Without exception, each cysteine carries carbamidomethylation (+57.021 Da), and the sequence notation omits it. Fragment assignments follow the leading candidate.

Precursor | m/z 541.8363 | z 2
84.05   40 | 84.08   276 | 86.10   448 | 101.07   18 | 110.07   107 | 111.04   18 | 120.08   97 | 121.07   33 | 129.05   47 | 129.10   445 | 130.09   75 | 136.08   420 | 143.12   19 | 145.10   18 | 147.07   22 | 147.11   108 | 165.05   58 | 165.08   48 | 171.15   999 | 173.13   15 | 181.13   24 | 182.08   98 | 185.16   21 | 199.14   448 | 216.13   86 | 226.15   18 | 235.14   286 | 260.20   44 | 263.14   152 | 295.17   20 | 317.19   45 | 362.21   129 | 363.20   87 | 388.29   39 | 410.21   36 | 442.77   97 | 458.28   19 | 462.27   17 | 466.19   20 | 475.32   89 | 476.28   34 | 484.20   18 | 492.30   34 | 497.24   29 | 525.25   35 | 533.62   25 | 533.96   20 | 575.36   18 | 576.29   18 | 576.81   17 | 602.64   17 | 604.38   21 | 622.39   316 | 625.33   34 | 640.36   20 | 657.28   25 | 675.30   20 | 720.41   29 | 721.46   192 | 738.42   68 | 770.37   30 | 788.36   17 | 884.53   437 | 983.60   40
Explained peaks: [(147.11, "y1"), (260.20, "y2"), (388.29, "y3"), (475.32, "y4"), (622.39, "y5"), (721.46, "y6"), (884.53, "y7"), (442.77, "y7(2+)"), (983.60, "y8"), (492.30, "y8(2+)"), (199.14, "b2"), (362.21, "b3"), (129.10, "y1-18"), (130.09, "y1-17"), (604.38, "y5-18"), (181.13, "b2-18"), (171.15, "a2"), (216.13, "internal SK"), (235.14, "internal VY-28"), (263.14, "internal VY"), (363.20, "internal FSK"), (410.21, "internal YVF"), (462.27, "internal VFSK"), (497.24, "internal YVFS"), (84.08, "immonium K-17"), (86.10, "immonium L/I"), (120.08, "immonium F"), (136.08, "immonium Y")]
Top hit: VVYVFSKLK
Confidence: very strong
Molecular formula: C54H87N11O12
Calculated monoisotopic mass: 1081.6536 Da
Precursor error: +4.1 ppm
Explained intensity: 83%
Taxon: Homo sapiens
Neutral mass: 1081.658 Da
Order not shown by the fragments: none

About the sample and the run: Sample from Homo sapiens. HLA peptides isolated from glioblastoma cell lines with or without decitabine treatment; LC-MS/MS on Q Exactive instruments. Experimental condition: material: glioblastoma cell line cells. Precursors were fragmented using HCD.